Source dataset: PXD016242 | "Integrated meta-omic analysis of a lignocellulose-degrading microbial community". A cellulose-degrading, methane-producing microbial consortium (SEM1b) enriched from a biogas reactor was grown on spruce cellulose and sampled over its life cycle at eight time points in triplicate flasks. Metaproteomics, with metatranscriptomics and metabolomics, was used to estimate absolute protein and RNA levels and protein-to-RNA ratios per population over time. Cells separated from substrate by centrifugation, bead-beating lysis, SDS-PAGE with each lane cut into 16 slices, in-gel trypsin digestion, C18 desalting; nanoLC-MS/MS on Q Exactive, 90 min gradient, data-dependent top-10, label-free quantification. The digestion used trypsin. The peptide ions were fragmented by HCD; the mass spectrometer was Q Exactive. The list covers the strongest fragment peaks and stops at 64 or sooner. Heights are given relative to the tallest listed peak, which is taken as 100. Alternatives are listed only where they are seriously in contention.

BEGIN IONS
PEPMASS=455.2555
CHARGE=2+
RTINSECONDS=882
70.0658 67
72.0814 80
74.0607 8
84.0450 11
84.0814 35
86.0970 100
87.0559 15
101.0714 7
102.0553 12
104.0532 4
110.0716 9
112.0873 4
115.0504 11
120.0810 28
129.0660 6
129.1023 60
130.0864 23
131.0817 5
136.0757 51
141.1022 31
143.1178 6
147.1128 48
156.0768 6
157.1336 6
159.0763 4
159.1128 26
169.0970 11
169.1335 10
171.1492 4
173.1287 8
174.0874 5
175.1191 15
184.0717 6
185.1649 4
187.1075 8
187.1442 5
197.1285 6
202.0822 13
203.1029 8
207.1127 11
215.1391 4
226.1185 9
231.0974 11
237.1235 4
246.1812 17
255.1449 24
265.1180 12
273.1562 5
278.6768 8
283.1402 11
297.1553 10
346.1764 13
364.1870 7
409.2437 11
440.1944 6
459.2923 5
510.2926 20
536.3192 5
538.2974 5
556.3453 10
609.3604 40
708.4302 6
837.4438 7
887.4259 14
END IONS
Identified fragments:
ion	m/z
y1 +K	147.1128
y2 +V	246.1812
y3 +Y	409.2437
y4 +T	510.2926
y5 +V	609.3604
y6 +V	708.4302
b2 +GG	115.0504
b3 +S	202.0822
y1-H2O	129.1023
y1-NH3	130.0864
b3-H2O	184.0717
b4-H2O	283.1402
a2	87.0559
a3	174.0874
internal VTY-H2O	346.1764
internal VTY	364.1870
imm V	72.0814
imm T	74.0607
imm K-NH3	84.0814
imm Y	136.0757
Plausible peptides:
* GGSVVTYVK (prob. 0.99)
Formula: C41H68N10O13
Theoretical neutral mass: 908.4967 Da
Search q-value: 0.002
Observed mass: 908.496 Da